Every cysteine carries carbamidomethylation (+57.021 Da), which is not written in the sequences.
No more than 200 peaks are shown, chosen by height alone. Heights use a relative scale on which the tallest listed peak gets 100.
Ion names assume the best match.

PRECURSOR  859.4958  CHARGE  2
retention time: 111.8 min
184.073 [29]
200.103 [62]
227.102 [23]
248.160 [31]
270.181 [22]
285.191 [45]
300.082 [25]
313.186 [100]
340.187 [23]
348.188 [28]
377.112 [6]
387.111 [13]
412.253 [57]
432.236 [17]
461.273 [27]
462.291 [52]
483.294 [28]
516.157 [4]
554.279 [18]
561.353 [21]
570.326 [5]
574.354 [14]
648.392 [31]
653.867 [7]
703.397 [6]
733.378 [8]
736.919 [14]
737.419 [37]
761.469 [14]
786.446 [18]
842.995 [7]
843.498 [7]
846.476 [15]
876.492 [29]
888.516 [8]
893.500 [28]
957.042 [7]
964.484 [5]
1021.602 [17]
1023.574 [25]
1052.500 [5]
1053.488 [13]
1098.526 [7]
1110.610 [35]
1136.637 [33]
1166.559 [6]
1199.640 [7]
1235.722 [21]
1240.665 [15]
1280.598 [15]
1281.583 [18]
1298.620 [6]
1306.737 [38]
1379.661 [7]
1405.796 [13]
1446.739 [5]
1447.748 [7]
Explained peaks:
ion	m/z
y3	348.188
y4	461.273
y5	574.354
y6	737.419
y8	893.500
y9	1021.602
y10	1136.637
y11	1235.722
y12	1306.737
y12 2+	653.867
y13	1405.796
y13 2+	703.397
b2	200.103
b3	313.186
b4	412.253
b5	483.294
b15 2+	786.446
y8-NH3	876.492
a3	285.191
GLV internal	270.181
Candidate peptides:
1) [+43.0058]-VGLVAVDKGVYILNSK, probability 0.90
Modified residues: carbamylation on the N-terminus
Chemical formula: C78H132N20O23
Mass error: -0.2 ppm
Share of listed intensity explained: 53%
Bonds covered: 12 of 15
Neutral mass: 1716.977 Da
Order not fixed by the main ion series: V1-G2, G9-V10, N14-S15

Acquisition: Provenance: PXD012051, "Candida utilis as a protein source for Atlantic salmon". Taxon: Salmo salar. Recorded for this sample: material: blood plasma. Proteins were cut into peptides with trypsin. Instrument = Q Exactive.